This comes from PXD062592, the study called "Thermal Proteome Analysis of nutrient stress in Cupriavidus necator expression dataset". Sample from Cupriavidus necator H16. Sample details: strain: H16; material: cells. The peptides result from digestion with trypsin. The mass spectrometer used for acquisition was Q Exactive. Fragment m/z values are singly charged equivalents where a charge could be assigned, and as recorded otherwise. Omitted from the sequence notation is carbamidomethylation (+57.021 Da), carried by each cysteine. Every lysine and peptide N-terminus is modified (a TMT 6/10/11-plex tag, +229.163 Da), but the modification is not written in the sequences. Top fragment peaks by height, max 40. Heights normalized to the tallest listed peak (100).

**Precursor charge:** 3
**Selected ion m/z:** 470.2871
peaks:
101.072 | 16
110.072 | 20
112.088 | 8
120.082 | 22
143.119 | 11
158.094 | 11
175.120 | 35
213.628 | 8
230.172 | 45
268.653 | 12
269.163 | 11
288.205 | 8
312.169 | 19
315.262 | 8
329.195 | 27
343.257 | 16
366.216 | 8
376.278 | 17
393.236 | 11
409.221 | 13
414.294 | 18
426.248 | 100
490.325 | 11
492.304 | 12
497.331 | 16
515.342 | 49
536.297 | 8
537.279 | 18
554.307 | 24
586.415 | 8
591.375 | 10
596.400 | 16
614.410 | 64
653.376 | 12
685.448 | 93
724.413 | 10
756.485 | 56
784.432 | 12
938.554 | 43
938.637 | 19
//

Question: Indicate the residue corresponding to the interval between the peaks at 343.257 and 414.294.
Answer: Difference 71.037, in line with alanine (A) (residue mass 71.037).

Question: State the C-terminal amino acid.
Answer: R, arginine.

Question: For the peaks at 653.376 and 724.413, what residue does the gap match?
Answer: Gap: 71.037 | Match: alanine (A) | Residue mass: 71.037

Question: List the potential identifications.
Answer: LATVAAVQPPGR, near certain

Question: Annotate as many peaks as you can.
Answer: 426.248 [y4], 685.448 [b5], 614.410 [b4], 756.485 [b6], 515.342 [b3], 230.172 [cleaved tag], 175.120 [y1], 329.195 [y3], 554.307 [y5], 312.169 [y3-NH3], 414.294 [b2], 537.279 [y5-NH3], 343.257 [b1], 497.331 [b3-H2O], 101.072 [immonium Q], 596.400 [b4-H2O], 409.221 [y4-NH3], 653.376 [y6], 158.094 [y1-NH3], 724.413 [y7], 315.262 [a1], 213.628 [y4++], 112.088 [immonium R-NH3], 586.415 [a4]